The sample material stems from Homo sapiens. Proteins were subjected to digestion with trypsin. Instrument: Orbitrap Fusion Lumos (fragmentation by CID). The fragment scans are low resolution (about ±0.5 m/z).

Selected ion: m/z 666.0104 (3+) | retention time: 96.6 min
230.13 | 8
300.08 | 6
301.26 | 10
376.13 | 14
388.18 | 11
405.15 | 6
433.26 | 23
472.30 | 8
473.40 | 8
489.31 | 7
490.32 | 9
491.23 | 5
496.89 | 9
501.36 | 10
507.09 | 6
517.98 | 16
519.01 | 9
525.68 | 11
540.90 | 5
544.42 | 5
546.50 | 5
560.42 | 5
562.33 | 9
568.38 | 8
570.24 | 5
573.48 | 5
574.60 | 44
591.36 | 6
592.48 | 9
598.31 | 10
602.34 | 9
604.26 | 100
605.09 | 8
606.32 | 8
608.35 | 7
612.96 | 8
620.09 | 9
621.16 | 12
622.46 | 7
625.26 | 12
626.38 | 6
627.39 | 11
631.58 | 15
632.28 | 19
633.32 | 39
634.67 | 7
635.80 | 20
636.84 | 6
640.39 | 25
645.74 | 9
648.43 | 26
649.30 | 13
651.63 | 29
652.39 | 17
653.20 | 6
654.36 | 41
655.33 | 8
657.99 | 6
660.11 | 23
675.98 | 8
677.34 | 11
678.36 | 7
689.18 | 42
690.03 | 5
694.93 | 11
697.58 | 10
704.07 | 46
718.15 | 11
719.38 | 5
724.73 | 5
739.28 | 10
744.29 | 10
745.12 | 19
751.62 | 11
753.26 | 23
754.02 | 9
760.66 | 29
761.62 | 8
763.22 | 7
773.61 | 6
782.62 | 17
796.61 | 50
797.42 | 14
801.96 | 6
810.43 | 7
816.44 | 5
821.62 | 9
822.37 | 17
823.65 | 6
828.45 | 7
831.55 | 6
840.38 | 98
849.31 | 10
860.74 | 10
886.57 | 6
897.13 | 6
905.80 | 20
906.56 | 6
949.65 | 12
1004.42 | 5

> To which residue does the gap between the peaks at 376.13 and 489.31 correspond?
It works out to 113.18, which fits leucine or isoleucine (L/I) (residue mass 113.08).

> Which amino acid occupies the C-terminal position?
The residue is lysine (K).

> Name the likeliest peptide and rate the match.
{"VSMSSQNDGFFAVHLK(+229.16)": "high, 99%"}

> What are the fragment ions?
ion	m/z
y1	376.13
b4	405.15
y2-NH3 or y6²⁺	472.30
y2	489.31
y8²⁺	574.60
b6-H2O	602.34
y14³⁺	604.26
y15³⁺	633.32
precursor-H2O³⁺	660.11
y10²⁺	689.18
y11²⁺	753.26
y5 or y12²⁺	796.61
y13²⁺	840.38
b8	849.31
y14²⁺	905.80